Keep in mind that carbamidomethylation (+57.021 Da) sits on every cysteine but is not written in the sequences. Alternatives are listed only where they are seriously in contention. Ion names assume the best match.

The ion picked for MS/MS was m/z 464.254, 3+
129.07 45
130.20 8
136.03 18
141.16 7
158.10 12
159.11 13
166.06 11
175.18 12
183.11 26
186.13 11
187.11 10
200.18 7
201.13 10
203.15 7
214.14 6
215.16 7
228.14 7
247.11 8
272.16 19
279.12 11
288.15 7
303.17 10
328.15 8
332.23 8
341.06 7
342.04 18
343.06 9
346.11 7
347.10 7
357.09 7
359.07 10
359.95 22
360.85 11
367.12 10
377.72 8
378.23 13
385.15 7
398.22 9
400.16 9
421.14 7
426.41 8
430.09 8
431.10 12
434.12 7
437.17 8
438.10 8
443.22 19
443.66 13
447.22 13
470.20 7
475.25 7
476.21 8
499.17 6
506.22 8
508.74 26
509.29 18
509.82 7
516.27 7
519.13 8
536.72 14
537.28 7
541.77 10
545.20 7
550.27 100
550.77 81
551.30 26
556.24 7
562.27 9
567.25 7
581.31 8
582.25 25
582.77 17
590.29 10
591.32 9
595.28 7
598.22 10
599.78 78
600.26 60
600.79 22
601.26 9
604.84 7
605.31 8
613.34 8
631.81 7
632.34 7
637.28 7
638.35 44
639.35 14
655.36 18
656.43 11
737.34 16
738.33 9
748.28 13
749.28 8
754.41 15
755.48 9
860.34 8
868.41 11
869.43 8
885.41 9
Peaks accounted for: y1 = 175.18, y2 = 272.16, y5 = 598.22, y6 = 655.36, y6^2+ = 328.15, y7 = 754.41, y7^2+ = 377.72, y8 = 885.41, y8^2+ = 443.22, y9^2+ = 508.74, y10^2+ = 582.25, y11^2+ = 631.81, b2 = 228.14, b4 = 506.22, b5 = 637.28, y1-NH3 = 158.10, b11-H2O^2+ = 599.78, a2 = 200.18, y7 isotope = 755.48
Best match: KVM(+15.99)MMVGGLRPR
Conf.: medium
Other candidates: KVMM(+15.99)MVGGLRPR, very low
Source protein: Nitrogenase protein alpha chain (nifD, O84929)

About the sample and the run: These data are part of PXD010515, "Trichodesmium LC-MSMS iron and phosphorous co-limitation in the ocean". The sample was prepared from Trichodesmium erythraeum IMS101. Recorded for this sample: strain: IMS101. Enzyme used for proteolysis: trypsin. For these measurements the instrument was Orbitrap Fusion. The fragment scans are low resolution (about ±0.5 m/z).